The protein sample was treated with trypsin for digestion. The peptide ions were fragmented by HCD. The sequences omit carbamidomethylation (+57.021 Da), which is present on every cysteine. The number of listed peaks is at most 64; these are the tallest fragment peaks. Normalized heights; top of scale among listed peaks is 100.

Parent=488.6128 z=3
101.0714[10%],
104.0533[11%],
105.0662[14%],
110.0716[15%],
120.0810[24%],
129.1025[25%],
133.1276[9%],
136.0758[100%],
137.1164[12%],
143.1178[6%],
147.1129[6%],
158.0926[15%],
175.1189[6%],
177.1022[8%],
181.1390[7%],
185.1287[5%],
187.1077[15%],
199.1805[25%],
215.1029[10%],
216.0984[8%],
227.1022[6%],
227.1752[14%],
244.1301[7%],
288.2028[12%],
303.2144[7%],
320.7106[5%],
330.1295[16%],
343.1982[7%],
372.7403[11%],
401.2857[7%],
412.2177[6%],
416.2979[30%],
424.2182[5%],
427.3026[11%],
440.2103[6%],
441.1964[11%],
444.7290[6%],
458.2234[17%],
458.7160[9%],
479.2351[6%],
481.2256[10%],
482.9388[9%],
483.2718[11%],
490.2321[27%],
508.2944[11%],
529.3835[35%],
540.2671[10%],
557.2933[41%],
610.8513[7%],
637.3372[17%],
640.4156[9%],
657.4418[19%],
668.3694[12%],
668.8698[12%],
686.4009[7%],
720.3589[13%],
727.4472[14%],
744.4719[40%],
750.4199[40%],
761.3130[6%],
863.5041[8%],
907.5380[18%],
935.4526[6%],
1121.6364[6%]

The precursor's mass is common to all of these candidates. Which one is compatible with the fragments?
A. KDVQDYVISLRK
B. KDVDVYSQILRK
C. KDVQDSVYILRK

Candidate B: KDVDVYSQILRK. Matching the b and y ions to the spectrum gives 8 for A, 17 for B and 10 for C.

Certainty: firm
Peak labels: imm(Y) = 136.0758; b5 = 557.2933; y6 = 744.4719; y4 = 529.3835; y3 = 416.2979; internal IL-CO = 199.1805; y1-H2O = 129.1025; y5 = 657.4418; y7 = 907.5380; b4 = 458.2234; internal DVD = 330.1295; internal DV-CO = 187.1077; y6-NH3 = 727.4472; internal IL = 227.1752; b6 = 720.3589; y11²⁺ 13C = 668.8698; y11²⁺ = 668.3694; parent-NH3³⁺ 13C = 483.2718; y6²⁺ = 372.7403; b4-NH3 = 441.1964; b5-NH3 = 540.2671; internal DV = 215.1029; imm(Q) = 101.0714; y5-NH3 = 640.4156; parent-NH3³⁺ = 482.9388; internal SQ = 216.0984; b3 = 343.1982; y10²⁺ = 610.8513; b2 = 244.1301; y2 = 303.2144; b4-H2O = 440.2103; b8 = 935.4526; y9 = 1121.6364; y1 = 147.1129; b2-NH3 = 227.1022; y5-NH3²⁺ = 320.7106